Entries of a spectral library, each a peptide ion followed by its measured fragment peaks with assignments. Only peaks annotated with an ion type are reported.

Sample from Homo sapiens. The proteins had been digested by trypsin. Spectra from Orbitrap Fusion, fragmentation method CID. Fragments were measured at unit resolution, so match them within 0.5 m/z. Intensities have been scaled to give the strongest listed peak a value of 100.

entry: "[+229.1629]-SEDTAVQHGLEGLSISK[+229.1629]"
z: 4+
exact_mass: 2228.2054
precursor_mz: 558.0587
peaks:
  376.3: 44.96  # y1
  377.3: 8.52  # y1+i
  463.4: 100.00  # y2
  464.3: 19.35  # y2+i
  549.3: 12.74  # b8(2+)
  576.5: 7.62  # y3
  663.4: 3.08  # y4
  699.1: 5.64  # b11(2+)
  727.5: 8.42  # b12(2+)
  784.1: 25.99  # b13(2+)
  818.6: 63.72  # b14-H2O(2+)
  827.6: 32.37  # b14(2+)
How sure: near certain

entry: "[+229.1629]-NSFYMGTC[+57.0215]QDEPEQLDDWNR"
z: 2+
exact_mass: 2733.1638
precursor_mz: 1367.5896
peaks:
  431.3: 6.73  # b2
  475.3: 30.40  # y3
  578.3: 10.06  # b3
  590.3: 32.28  # y4
  705.3: 5.89  # y5
  741.4: 21.20  # b4
  872.4: 21.04  # b5
  929.5: 19.41  # b6
  946.5: 8.86  # y7
  1030.6: 9.29  # b7
  1172.5: 83.30  # y9
  1283.6: 32.08  # y10-H2O
  1301.5: 64.40  # y10
  1302.5: 16.25  # y10+i
  1318.7: 16.14  # b9
  1416.7: 15.31  # y11
  1433.6: 100.00  # b10
  1434.6: 24.68  # b10+i
  1527.5: 6.17  # y12-NH3
  1544.8: 8.74  # y12
  1562.6: 45.12  # b11
  1563.7: 12.52  # b11+i
  1704.7: 9.60  # y13
  1788.9: 11.01  # b13
  1862.7: 25.46  # y15
  1993.9: 12.67  # y16
How sure: near certain

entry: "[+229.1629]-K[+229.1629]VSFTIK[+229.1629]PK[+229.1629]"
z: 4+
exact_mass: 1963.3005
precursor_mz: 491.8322
peaks:
  294.2: 42.51  # b1(2+)
  376.3: 31.96  # y1
  472.3: 13.54  # y4(2+)
  473.3: 100.00  # y2
  474.2: 26.17  # y2+i
  511.4: 18.47  # b5(2+)
  587.6: 33.11  # b1 or y6-H2O(2+)
  596.8: 35.48  # y6(2+)
  640.1: 33.74  # y7(2+)
How sure: near certain

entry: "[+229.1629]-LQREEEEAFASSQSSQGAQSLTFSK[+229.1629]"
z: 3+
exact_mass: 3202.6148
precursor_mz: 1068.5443
peaks:
  443.3: 32.61  # b5(2+) or a2
  463.4: 24.07  # y2
  610.4: 32.90  # y3
  681.4: 21.54  # b9(2+)
  711.5: 62.04  # y4
  712.4: 25.00  # y4+i
  716.8: 20.96  # b10(2+)
  824.6: 32.12  # y5
  867.9: 27.58  # b13(2+)
  911.6: 79.63  # y6
  912.6: 29.53  # y6+i
  1019.1: 59.49  # b16(2+)
  1031.2: 22.19  # y18(2+)
  1047.7: 54.40  # b17(2+)
  1083.2: 30.53  # b18(2+)
  1110.8: 23.34  # y8
  1147.3: 81.83  # b19(2+)
  1167.7: 44.59  # y9
  1168.7: 29.18  # y9+i
  1190.9: 23.96  # b20(2+)
  1214.7: 27.82  # b8
  1247.4: 24.58  # b21(2+)
  1288.7: 100.00  # b22-H2O(2+) or y22(2+)
  1298.0: 23.67  # b22(2+)
  1361.9: 37.30  # b9
  1371.5: 22.87  # b23(2+)
  1432.7: 24.26  # b10
How sure: near certain

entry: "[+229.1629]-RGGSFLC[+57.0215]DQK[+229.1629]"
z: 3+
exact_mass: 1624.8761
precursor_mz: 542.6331
peaks:
  367.6: 12.61  # b5(2+)
  376.3: 35.62  # y1
  424.1: 24.69  # b6(2+)
  486.3: 10.08  # y2-H2O
  487.3: 21.23  # y2-NH3
  504.3: 100.00  # y2
  505.4: 8.12  # y2+i
  537.0: 32.64  # precursor-H2O(3+)
  561.7: 88.18  # b8(2+)
  570.2: 7.15  # b4-NH3
  601.4: 5.48  # y3-H2O
  619.4: 30.62  # y3
  620.5: 8.64  # y3+i
  626.0: 22.58  # b9(2+)
  779.3: 27.32  # y4
  847.4: 14.73  # b6
How sure: near certain